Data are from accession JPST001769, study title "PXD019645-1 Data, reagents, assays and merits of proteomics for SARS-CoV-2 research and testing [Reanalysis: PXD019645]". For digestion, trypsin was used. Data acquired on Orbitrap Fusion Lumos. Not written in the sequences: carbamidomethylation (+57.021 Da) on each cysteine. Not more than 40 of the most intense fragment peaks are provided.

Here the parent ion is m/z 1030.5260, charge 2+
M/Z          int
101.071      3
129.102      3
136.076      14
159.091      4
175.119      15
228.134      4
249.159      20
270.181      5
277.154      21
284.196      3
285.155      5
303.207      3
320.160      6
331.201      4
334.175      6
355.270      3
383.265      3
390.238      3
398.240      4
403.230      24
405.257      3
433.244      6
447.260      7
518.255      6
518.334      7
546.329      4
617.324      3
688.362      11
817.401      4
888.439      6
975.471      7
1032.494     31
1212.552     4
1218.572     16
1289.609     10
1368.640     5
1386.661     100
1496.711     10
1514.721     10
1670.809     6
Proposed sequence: YLLGVQPAWGSAEAVDIDR [near certain, 99%]
Chemical formula: C93H142N24O29
Monoisotopic mass: 2059.0375 Da
Share of listed intensity explained: 90%
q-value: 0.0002
Order not fixed by the main ion series: Y1-L2, I17-D18
Identified fragments: {"y1 +R": 175.119, "y3 +ID": 403.230, "y4 +D": 518.255, "y5 +V": 617.324, "y6 +A": 688.362, "y7 +E": 817.401, "y8 +A": 888.439, "y9 +S": 975.471, "y10 +G": 1032.494, "y11 +W": 1218.572, "y12 +A": 1289.609, "y13 +P": 1386.661, "y14 +Q": 1514.721, "y16 +GV": 1670.809, "b2 +YL": 277.154, "b3 +L": 390.238, "b4 +G": 447.260, "b5 +V": 546.329, "y13-H2O": 1368.640, "y14-H2O": 1496.711, "a2": 249.159, "a5": 518.334, "internal VQ": 228.134, "internal LGV": 270.181, "internal LLG": 284.196, "internal GVQ": 285.155, "internal LLGV": 383.265, "internal LGVQ": 398.240, "immonium Q": 101.071, "immonium Y": 136.076, "immonium W": 159.091}